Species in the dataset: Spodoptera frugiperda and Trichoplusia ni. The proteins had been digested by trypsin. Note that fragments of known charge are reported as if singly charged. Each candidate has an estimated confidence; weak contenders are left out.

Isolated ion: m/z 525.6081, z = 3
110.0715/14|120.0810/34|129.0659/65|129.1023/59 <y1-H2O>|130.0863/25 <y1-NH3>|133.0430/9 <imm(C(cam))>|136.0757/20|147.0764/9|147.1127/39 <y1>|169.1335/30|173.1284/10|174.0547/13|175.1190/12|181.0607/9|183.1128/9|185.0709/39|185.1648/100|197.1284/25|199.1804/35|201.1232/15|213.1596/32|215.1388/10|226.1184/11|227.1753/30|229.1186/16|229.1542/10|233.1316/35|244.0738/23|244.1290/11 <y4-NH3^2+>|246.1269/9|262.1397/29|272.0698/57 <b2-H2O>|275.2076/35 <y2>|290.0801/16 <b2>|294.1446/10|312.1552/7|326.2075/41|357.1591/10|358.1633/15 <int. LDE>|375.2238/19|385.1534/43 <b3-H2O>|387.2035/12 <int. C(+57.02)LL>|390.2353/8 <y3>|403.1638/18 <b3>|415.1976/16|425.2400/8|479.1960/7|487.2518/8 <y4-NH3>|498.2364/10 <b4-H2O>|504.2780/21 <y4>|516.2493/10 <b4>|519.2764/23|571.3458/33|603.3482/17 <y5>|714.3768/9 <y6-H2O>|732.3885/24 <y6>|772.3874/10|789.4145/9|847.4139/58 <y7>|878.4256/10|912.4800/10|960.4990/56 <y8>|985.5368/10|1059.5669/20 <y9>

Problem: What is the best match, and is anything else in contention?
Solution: EC(+57.02)LLVLDEVNDKK
Reliability: 99%

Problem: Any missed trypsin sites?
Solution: Yes, 1; the enzyme did not cut after K12.

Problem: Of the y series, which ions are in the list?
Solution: y1, y2, y3, y4, y5, y6, y7, y8 and y9.

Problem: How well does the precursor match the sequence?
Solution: With a calculated m/z of 525.6080, the error comes to +0.2 ppm.

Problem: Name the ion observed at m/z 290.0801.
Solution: Identity of m/z 290.0801: b2 - the first 2 residues (EC), charge 1+.